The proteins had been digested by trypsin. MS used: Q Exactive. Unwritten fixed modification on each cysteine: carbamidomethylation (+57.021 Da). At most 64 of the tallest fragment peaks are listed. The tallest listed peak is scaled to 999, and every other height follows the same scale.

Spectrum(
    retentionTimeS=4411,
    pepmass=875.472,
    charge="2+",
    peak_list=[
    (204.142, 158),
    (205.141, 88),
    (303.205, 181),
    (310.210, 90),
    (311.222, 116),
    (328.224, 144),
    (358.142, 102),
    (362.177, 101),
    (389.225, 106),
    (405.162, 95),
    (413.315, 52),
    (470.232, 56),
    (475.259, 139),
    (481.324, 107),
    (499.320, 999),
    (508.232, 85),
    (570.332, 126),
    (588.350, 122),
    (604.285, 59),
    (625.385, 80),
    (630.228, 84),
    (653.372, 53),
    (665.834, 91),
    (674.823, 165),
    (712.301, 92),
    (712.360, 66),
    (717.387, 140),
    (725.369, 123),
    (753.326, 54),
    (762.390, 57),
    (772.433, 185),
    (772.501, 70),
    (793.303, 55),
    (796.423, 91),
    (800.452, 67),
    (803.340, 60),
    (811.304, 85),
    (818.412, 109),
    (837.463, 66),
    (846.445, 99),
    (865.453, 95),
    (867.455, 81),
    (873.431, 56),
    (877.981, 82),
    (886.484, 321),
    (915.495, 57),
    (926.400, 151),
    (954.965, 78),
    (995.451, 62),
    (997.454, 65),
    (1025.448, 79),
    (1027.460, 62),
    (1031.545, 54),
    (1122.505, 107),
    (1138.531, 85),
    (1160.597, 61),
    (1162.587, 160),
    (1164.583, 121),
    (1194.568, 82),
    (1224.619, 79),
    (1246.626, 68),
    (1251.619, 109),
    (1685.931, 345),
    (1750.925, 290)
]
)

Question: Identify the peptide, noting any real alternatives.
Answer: LLTLM(+15.99)EFNCLPVVGK 98%

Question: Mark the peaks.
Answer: 303.205: y3, 310.210: b3-H2O, 328.224: b3, 362.177: internal TLM(+15.99), 475.259: internal LTLM(+15.99), 499.320: y5, 570.332: b5-H2O, 588.350: b5, 717.387: b6, 762.390: y13++, 772.433: y7, 800.452: b7-CH4SO, 846.445: b7-H2O, 886.484: y8, 1138.531: b9, 1162.587: y10, 1251.619: b10